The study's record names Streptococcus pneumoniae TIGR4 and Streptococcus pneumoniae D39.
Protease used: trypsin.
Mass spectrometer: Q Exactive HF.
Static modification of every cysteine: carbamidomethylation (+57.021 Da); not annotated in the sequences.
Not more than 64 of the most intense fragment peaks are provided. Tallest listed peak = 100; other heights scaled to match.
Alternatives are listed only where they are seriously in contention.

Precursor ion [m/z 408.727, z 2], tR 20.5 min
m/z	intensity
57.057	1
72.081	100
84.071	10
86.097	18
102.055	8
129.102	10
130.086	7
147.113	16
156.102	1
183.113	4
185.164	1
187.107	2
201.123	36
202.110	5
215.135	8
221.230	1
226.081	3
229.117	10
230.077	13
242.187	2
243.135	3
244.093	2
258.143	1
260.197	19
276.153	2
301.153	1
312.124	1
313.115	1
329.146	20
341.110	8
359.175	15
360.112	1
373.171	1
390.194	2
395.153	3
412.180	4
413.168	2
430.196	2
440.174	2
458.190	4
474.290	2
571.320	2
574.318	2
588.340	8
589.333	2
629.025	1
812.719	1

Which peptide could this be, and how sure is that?
VENDVLK (probable)

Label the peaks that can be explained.
147.113 y(1), 260.197 y(2), 474.290 y(4), 588.340 y(5), 229.117 b(2), 458.190 b(4), 129.102 y(1)-H2O, 130.086 y(1)-NH3, 242.187 y(2)-H2O, 440.174 b(4)-H2O, 201.123 a(2), 430.196 a(4), 226.081 internal-EN-H2O, 230.077 internal-ND, 244.093 internal-EN, 329.146 internal-NDV, 72.081 imm. V, 86.097 imm. L/I, 102.055 imm. E

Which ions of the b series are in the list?
b2 and b4.